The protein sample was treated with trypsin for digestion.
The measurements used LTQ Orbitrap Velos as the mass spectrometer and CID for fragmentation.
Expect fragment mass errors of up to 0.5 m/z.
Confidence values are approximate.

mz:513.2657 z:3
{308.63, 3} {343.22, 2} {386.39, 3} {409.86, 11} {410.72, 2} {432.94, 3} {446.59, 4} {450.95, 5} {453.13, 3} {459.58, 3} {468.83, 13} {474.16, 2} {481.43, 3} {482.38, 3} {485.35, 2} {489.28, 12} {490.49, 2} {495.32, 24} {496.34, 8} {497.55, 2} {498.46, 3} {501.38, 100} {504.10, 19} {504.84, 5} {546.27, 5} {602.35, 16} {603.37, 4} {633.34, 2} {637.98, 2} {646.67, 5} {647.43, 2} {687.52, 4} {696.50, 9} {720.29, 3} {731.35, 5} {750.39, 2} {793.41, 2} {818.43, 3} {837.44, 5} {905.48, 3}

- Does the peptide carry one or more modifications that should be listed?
  No, there is none to report.

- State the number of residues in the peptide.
  Peptide length = 14 residues.

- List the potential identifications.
  GKVNFSSSELNEVK
Match confidence: almost certain
Other candidates: none close

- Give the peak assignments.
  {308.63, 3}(unknown) {343.22, 2}(unknown) {386.39, 3}(unknown) {409.86, 11}(y7++) {410.72, 2}(unknown) {432.94, 3}(unknown) {446.59, 4}(unknown) {450.95, 5}(unknown) {453.13, 3}(unknown) {459.58, 3}(unknown) {468.83, 13}(b9++) {474.16, 2}(unknown) {481.43, 3}(unknown) {482.38, 3}(unknown) {485.35, 2}(unknown) {489.28, 12}(y4+) {490.49, 2}(unknown) {495.32, 24}(unknown) {496.34, 8}(unknown) {497.55, 2}(unknown) {498.46, 3}(unknown) {501.38, 100}(unknown) {504.10, 19}(unknown) {504.84, 5}(unknown) {546.27, 5}(b5+) {602.35, 16}(y5+) {603.37, 4}(y5+ isotope) {633.34, 2}(b6+) {637.98, 2}(unknown) {646.67, 5}(unknown) {647.43, 2}(unknown) {687.52, 4}(unknown) {696.50, 9}(b13++) {720.29, 3}(b7+) {731.35, 5}(y6+) {750.39, 2}(unknown) {793.41, 2}(unknown) {818.43, 3}(y7+) {837.44, 5}(unknown) {905.48, 3}(y8+)

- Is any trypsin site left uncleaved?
  The count is 1, after K2.

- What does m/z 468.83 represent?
  Ion b9++ is the peak at m/z 468.83: the first 9 residues (GKVNFSSSE), charge 2+.